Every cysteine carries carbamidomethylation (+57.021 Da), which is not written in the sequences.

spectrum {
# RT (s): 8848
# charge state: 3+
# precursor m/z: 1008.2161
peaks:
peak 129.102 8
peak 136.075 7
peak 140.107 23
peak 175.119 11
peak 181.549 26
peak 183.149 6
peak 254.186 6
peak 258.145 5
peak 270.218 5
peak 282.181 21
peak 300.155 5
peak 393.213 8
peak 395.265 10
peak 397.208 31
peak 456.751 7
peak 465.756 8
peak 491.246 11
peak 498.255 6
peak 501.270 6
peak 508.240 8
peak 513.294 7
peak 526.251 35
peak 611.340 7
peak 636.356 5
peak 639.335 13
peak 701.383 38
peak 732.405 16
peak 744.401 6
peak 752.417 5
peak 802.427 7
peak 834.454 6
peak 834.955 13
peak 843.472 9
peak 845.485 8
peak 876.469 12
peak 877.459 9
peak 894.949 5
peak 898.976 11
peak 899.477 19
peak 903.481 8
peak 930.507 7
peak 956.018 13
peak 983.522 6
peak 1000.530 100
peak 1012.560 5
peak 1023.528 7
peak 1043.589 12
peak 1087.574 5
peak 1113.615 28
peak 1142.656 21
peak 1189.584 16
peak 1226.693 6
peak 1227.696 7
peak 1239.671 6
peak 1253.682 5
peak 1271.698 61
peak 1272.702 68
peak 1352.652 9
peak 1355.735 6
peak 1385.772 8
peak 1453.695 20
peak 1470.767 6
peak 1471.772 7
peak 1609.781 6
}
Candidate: K[Propionyl]PLPDHVSIVEPK[Propionyl]DEILPTTPISEQK
Confidence: fairly high
PTMs: propionylation on K1 and propionylation on K13; Share of listed intensity explained: 70%; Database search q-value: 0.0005; Protein: Small ribosomal subunit protein uS3 (RPS3, P23396); Neutral mass: 3021.626 Da
Peak assignments: 129.102 is y1-H2O, 254.186 is a2, 258.145 is y2-NH3, 282.181 is b2, 300.155 is internal-K[Propionyl]D, 395.265 is b3, 397.208 is internal-PK[Propionyl]D, 456.751 is b8-H2O^2+, 465.756 is b8^2+, 491.246 is y4, 513.294 is b9-H2O^2+, 526.251 is internal-EPK[Propionyl]D, 636.356 is b11^2+, 639.335 is internal-PK[Propionyl]DEI, 701.383 is y6, 744.401 is b6, 752.417 is internal-PK[Propionyl]DEIL, 802.427 is y7, 834.454 is b14^2+, 843.472 is b7, 876.469 is y15^2+, 898.976 is b15^2+, 899.477 is b15^2+ isotope, 903.481 is y8, 930.507 is b8, 1000.530 is y9, 1043.589 is b9, 1113.615 is y10, 1142.656 is b10, 1226.693 is y11, 1227.696 is y11 isotope, 1253.682 is b11-H2O, 1271.698 is b11, 1272.702 is b11 isotope, 1355.735 is y12, 1470.767 is y13, 1471.772 is y13 isotope

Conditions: Species in the dataset: Escherichia coli and Homo sapiens. Live, formaldehyde-fixed or fixed+permeabilized A549 cells labeled with 1 mM NHS ester for 30 min, Tris-quenched, formaldehyde reversed by boiling, SP3 cleanup, trypsin digest, C18 ZipTip; nanoLC C18 50 cm, Orbitrap Eclipse DDA stepped HCD. Peptides were generated by digestion with trypsin. Note that the data were acquired on Orbitrap Eclipse with HCD fragmentation.